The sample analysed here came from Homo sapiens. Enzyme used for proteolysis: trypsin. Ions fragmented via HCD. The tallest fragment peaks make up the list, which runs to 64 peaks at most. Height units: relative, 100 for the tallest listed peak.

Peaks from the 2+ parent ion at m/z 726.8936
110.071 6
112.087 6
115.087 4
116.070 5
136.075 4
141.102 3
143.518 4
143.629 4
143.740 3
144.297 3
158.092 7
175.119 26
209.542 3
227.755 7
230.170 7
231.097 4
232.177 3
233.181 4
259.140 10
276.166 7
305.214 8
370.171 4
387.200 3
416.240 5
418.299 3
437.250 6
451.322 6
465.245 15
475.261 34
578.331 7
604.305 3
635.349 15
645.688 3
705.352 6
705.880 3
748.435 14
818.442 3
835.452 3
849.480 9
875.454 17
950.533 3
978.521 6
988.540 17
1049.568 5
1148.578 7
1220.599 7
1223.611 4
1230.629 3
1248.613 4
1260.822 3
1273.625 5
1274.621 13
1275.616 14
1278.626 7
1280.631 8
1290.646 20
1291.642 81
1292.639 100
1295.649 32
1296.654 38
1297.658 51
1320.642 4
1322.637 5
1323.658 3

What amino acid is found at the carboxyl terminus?
R (arginine).

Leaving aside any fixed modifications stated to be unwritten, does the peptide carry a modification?
Reportable modification: yes; a TMTpro tag on the N-terminus and carbamidomethylation on C1.

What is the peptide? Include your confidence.
(+304.21)-C(+57.02)LGLTEAQTR
Match probability: 0.99

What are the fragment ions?
112.087	immonium R-NH3
158.092	y1-NH3+
175.119	y1+
259.140	y2-NH3+
276.166	y2+
305.214	intact tag
387.200	y3-NH3+
437.250	a1+
465.245	b1+
475.261	y4+
578.331	b2+
604.305	y5+
635.349	b3+
705.352	y6+
748.435	b4+
818.442	y7+
849.480	b5+
875.454	y8+
950.533	a6+
978.521	b6+
988.540	y9+
1049.568	b7+

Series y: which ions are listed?
y1, y2, y4, y5, y6, y7, y8 and y9.

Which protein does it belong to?
Carbamoyl-phosphate synthase [ammonia], mitochondrial (CPS1, P31327), residues 920 to 929.

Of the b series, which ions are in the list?
b1, b2, b3, b4, b5, b6 and b7.